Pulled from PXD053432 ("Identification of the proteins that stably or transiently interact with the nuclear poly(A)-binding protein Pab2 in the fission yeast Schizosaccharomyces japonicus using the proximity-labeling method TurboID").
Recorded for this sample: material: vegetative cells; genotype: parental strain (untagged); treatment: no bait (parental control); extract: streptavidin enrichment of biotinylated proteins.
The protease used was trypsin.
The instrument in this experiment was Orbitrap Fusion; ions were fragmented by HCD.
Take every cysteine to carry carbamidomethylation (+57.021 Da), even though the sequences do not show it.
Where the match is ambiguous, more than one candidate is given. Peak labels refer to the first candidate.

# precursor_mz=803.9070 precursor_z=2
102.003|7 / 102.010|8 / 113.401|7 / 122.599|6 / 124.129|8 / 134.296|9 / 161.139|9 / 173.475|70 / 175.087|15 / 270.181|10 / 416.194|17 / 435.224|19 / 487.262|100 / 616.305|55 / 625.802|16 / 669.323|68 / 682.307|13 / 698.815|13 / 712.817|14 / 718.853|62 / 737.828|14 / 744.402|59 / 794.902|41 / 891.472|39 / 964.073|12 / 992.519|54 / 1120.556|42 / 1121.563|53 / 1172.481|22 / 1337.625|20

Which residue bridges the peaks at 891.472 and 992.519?
The step is 101.047; threonine (T) has residue mass 101.048 and matches it.

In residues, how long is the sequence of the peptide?
14 residues in total.

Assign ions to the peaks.
ion	m/z
b3	270.181
y4	487.262
y5	616.305
y10²⁺	625.802
y11²⁺	669.323
y12²⁺	718.853
y6	744.402
precursor-H2O²⁺	794.902
y7	891.472
y8	992.519
b10	1120.556
y9	1121.563
y11	1337.625

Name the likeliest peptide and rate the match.
GLVSEETFKEPSQR
Confidence: secure

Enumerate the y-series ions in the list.
y4, y5, y6, y7, y8, y9, y10, y11 and y12.

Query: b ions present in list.
b3 and b10.

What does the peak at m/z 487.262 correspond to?
The peak at m/z 487.262 is y4: the last 4 residues (PSQR), charge 1+.